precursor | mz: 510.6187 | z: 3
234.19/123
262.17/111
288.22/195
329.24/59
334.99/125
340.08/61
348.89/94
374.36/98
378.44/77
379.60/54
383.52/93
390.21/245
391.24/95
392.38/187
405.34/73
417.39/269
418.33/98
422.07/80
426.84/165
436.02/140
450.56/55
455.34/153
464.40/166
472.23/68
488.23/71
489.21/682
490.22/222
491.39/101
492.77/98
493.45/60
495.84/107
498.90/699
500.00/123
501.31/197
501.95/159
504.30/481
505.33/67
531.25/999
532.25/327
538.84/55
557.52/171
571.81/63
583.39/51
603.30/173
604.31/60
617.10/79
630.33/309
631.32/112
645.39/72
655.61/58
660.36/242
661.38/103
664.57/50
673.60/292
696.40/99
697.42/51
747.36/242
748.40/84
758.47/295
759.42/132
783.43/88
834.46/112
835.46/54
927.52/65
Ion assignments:
y2 +IR: 288.22
y3 +E: 417.39
y4 +S: 504.30
y5 +V: 603.30
y6 +G: 660.36
y7 +S: 747.36
y7²⁺: 374.36
y8 +S: 834.46
y12²⁺: 673.60
b4: 455.34
b5 +Q: 583.39
b6 +L: 696.40
b6²⁺: 348.89
b7 +S: 783.43
b7²⁺: 392.38
b8²⁺ +S: 436.02
b9 +G: 927.52
b9²⁺: 464.40
b11²⁺ +VS: 557.52
b8-H2O²⁺: 426.84
y3 M+1: 418.33
y4 M+1: 505.33
y5 M+1: 604.31
y6 M+1: 661.38
b6 M+1: 697.42
y7 M+1: 748.40
y8 M+1: 835.46
Candidate peptides:
1) ALNRQLSSGVSEIR | 0.99
Modified residues: none
Elemental formula: C63H112N22O22
Calculated monoisotopic mass: 1528.8322 Da
Mass error: +1.4 ppm
Protein match: Heat shock protein beta-1 (Hspb1, P14602)
Species: Mus musculus
Order not fixed by the main ion series: A1-L2, N3-R4, I13-R14

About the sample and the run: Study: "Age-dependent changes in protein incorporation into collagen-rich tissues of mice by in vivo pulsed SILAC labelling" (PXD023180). The material is from Mus musculus. Conditions of this sample: treatment: pulsed SILAC heavy lysine diet. Proteins were proteolysed with trypsin. Fragmentation mode: CID. Fragment tolerance: 0.5 m/z.